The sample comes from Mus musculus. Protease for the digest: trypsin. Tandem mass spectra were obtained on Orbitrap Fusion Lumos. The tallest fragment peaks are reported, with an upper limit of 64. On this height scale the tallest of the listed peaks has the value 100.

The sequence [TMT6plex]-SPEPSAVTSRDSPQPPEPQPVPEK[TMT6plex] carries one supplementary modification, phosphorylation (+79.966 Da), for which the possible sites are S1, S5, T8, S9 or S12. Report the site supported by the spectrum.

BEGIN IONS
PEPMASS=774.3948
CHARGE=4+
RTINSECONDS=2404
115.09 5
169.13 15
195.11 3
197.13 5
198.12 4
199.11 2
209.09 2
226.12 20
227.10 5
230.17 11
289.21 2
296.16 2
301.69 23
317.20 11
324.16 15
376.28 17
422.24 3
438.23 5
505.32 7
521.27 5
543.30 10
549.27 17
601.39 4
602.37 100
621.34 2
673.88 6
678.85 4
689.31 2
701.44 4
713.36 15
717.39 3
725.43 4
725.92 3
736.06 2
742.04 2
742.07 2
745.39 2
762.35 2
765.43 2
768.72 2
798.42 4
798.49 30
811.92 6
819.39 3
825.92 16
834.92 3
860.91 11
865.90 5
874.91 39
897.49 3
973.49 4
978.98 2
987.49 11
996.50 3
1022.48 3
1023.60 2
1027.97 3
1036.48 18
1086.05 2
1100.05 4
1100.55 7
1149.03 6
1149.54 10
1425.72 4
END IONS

What is seen for b(10)++ at 621.34 and b(11)++ at 678.85 fits S12 and does not fit S9. Ion(s) b(10)++ at 621.34 and b(11)++ at 678.85: match for S12, no match for T8. ion(s): b(11)++ at 678.85, b(6) at 798.42 and b(7) at 897.49 | fits: S12 | does not fit: S5. Assigned site S12: [TMT6plex]-SPEPSAVTSRDS[Phospho]PQPPEPQPVPEK[TMT6plex].

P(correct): 98%
Interpreted peaks: 169.13 int PV-CO, 195.11 int PP, 197.13 int PV, 198.12 int PQ-CO, 199.11 int PE-CO, 209.09 int PE-H2O, 226.12 int PQ, 227.10 int PE, 230.17 whole tag, 289.21 a(1), 301.69 y(3)++, 317.20 b(1), 324.16 int PEP, 376.28 y(1), 422.24 int PQPV, 505.32 y(2), 543.30 b(3), 549.27 int PQPPE, 602.37 y(3), 621.34 b(10)++, 673.88 y(10)++, 678.85 b(11)++, 701.44 y(4), 713.36 b(12)-H3PO4++, 762.35 b(12)++, 798.42 b(6), 798.49 y(5), 825.92 b(14)-H3PO4++, 865.90 b(14)-H2O++, 874.91 b(14)++, 897.49 b(7), 987.49 b(17)-H3PO4++, 996.50 y(15)-H2O++, 1023.60 y(7), 1027.97 b(17)-NH3++, 1036.48 b(17)++, 1100.05 b(19)-H3PO4++, 1100.55 b(19)-H3PO4++ iso1, 1149.03 b(19)++, 1149.54 b(19)++ iso1, 1425.72 b(12)-H3PO4